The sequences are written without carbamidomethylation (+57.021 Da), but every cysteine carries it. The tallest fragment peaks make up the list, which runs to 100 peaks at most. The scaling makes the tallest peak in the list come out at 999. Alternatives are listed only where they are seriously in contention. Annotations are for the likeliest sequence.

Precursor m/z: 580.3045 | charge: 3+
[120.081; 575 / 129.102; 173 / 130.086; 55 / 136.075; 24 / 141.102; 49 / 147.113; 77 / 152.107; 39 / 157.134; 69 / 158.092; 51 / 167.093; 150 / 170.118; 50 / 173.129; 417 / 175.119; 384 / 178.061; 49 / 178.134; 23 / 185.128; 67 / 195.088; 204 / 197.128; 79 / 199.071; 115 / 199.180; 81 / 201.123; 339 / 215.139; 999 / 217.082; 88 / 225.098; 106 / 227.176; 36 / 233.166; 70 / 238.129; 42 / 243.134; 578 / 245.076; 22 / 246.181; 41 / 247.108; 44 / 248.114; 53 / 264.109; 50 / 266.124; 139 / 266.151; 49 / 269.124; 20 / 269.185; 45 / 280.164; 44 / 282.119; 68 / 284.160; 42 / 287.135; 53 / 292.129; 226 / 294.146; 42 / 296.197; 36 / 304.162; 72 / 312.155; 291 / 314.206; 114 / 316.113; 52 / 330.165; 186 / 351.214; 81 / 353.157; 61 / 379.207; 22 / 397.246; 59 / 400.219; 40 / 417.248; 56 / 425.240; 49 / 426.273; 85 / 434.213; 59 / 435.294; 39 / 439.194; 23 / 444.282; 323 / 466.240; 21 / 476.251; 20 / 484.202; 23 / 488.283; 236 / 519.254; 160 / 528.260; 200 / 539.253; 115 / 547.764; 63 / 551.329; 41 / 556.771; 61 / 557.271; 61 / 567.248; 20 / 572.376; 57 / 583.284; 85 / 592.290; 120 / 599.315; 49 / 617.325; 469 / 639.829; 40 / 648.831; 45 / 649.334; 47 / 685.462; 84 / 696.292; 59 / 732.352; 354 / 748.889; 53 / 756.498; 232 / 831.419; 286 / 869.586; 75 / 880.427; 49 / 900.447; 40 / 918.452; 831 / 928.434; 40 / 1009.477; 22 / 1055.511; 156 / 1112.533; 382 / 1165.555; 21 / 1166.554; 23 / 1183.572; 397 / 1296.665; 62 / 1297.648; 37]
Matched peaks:
internal-IA-CO: 157.134
y1-NH3: 158.092
internal-GH-CO: 167.093
internal-SL-CO: 173.129
y1: 175.119
internal-IA: 185.128
internal-GH: 195.088
internal-ES-H2O: 199.071
internal-LI-CO: 199.180
internal-SL: 201.123
a2: 215.139
internal-ES: 217.082
internal-HS: 225.098
internal-LI: 227.176
b2: 243.134
internal-DE: 245.076
internal-GHS-H2O: 264.109
internal-AGH: 266.124
internal-GHS: 282.119
y2-NH3: 287.135
internal-SLI-H2O: 296.197
y2: 304.162
b3-H2O: 312.155
internal-SLI: 314.206
internal-DEA: 316.113
b3: 330.165
internal-AGHS: 353.157
internal-IAGH: 379.207
y3-NH3: 400.219
y3: 417.248
b4-H2O: 425.240
internal-HSVD: 439.194
y4: 488.283
y9-H2O++: 519.254
y9++: 528.260
y10-H2O++: 547.764
y10++: 556.771
y10++ M+1: 557.271
y11-H2O++: 583.284
y11++: 592.290
y5-H2O: 599.315
y5: 617.325
y12-H2O++: 639.829
y12++: 648.831
y12++ M+1: 649.334
y6: 732.352
y14++: 748.889
y7: 831.419
y8-H2O: 900.447
y8: 918.452
y9: 1055.511
y10: 1112.533
y11-H2O: 1165.555
y11-NH3: 1166.554
y11: 1183.572
y12: 1296.665
Ranking:
#1 LESLIAGHSVDEALER, probability 99%
Mods: none
Error: +1.1 ppm
Bond coverage: 14 of 15
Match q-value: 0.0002
From protein: phosphoenolpyruvate mutase (TDE_1413, Q73MU4)
Position in protein: 307-322
Organism: Treponema denticola
Precursor neutral mass: 1737.892 Da
Residues the ladder does not order: L1-E2

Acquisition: The sample is from Treponema denticola ATCC 35405. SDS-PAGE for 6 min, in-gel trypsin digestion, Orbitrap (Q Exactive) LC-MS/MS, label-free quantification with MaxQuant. Sample conditions: strain: ATCC 35405. enzyme=trypsin. Data acquired on Q Exactive.